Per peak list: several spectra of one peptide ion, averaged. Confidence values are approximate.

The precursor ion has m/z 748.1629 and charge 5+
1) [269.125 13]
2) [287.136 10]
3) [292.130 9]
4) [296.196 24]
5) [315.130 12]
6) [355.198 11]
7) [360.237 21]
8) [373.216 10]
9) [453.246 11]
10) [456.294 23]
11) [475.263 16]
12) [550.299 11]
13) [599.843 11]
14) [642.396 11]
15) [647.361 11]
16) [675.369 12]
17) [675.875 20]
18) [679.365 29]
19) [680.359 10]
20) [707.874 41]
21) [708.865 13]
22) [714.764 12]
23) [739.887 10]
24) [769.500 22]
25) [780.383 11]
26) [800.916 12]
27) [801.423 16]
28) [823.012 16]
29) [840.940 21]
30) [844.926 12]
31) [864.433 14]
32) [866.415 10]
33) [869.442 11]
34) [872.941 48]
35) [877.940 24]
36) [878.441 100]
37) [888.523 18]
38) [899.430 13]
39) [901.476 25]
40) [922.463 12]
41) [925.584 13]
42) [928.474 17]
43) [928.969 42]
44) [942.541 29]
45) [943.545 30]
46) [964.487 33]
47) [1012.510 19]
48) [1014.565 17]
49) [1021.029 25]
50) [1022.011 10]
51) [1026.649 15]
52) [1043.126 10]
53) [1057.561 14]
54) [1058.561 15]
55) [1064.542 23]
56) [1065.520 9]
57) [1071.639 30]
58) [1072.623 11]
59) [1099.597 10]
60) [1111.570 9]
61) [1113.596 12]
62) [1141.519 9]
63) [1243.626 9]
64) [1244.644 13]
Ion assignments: 872.941 y16(2+) | 707.874 y13(2+) | 679.365 y12(2+) | 901.476 y8 | 456.294 y4 | 840.940 y16-CH4SO(2+) | 675.875 y13-CH4SO(2+) | 1014.565 y9 | 801.423 y14(2+) isotope | 864.433 y16-NH3(2+) | 1244.644 y11-NH3 isotope | 800.916 y14(2+) | 315.130 b4 | 922.463 y17(2+) | 647.361 y12-CH4SO(2+) | 453.246 y12(3+) | 287.136 a4 | 292.130 int GAY | 1243.626 y11-NH3
First choice: ADGAYLYDVDGKAYIDYVGSWGPM[+15.9949]VLGHNHPAIR - fairly confident, 90%
Elemental formula: C170H246N44O50S; Calculated monoisotopic mass: 3735.7780 Da; Matched intensity: 30%; Cleavages seen: 9 of 33; Protein: Glutamate-1-semialdehyde 2,1-aminomutase (hemL, P23893); Residues: 39-72; Order not fixed by the main ion series: A1-A4, Y5-Y17, G19-S20, P23-V25, G27-H30, P31-R34

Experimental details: The sample under study is from Escherichia coli. Fragmentation type: HCD.